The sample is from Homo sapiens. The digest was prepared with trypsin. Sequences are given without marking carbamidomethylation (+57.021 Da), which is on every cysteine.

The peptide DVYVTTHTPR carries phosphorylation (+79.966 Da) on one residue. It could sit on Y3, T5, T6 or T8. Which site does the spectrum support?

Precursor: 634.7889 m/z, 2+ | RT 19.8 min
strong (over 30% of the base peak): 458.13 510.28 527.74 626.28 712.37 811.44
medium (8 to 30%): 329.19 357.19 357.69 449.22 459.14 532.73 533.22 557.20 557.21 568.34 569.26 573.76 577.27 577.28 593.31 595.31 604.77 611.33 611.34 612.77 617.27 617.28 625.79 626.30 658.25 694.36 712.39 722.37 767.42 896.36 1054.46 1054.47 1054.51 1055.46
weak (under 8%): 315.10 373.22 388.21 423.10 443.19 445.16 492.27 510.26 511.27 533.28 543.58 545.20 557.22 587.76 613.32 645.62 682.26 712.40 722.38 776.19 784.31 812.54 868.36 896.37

The assignment to Y3 agrees with b3+ at 458.13, y6+ at 712.37 and y7+ at 811.44, while the assignment to T5 does not. Ion evidence (b3+ at 458.13, y6+ at 712.37 and y7+ at 811.44) fits Y3, not T6. Localization to Y3 is in line with b3+ at 458.13, y6+ at 712.37 and y7+ at 811.44; localization to T8 is not. DVY(ph)VTTHTPR, modified at Y3.

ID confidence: 0.99
Matched peaks:
y3+: 373.22
y4+: 510.28
y5+: 611.33
y6+: 712.37
y7+: 811.44
y8+: 1054.47
y8++: 527.74
y9++: 577.27
b3+: 458.13
b4+: 557.20
b5+: 658.25
b7+: 896.36
y4-H2O+: 492.27
y5-H2O+: 593.31
y6-H2O+: 694.36
a7+: 868.36
parent-H2O++: 625.79
parent-NH3++: 626.28
internal-Y(ph)VTT: 545.20